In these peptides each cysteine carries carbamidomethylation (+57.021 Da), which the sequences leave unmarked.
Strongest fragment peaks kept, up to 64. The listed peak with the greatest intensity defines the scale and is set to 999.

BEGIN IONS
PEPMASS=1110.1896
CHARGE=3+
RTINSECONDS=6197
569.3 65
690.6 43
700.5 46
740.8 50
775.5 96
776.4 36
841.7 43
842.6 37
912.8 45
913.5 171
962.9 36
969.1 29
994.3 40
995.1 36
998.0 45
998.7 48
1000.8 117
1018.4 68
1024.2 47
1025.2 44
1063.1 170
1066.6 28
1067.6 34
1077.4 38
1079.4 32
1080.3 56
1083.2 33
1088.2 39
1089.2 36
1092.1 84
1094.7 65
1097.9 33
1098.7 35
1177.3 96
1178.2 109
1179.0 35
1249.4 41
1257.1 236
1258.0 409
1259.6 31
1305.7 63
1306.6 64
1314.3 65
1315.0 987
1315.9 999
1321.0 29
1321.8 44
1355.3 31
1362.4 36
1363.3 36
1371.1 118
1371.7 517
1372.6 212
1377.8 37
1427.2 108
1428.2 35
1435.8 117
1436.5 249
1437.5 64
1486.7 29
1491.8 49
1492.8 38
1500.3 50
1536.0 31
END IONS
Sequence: EEAQEIDCNDEAVFQAVDFSLKQFNPGVK selected as M+1 (confidence 0.25) or EEAQEIDCNDEAVFQAVDFSLKQFN[Deamidated]PGVK (confidence 0.25) or EEAQEIDCNDEAVFQ[Deamidated]AVDFSLKQFNPGVK (confidence 0.20) or EEAQEIDCNDEAVFQAVDFSLKQ[Deamidated]FNPGVK (confidence 0.15)
Precursor neutral mass: 3327.547 Da (M+1 peak)
Fragment annotation, taking the likeliest candidate: 569.3: b(5)-H2O; 700.5: b(6); 775.5: y(14) 2+; 913.5: y(16) 2+; 998.0: y(18) 2+; 1177.3: y(21) 2+; 1257.1: y(22) 2+; 1315.0: y(23) 2+; 1371.1: y(24) 2+; 1435.8: y(25) 2+; 1486.7: b(13)-NH3

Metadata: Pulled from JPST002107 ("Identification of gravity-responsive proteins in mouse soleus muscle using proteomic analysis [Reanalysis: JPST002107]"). Sample from Mus musculus. Protein cleavage by trypsin. Setup: LTQ Orbitrap Elite, CID. Fragment tolerance: 0.5 m/z.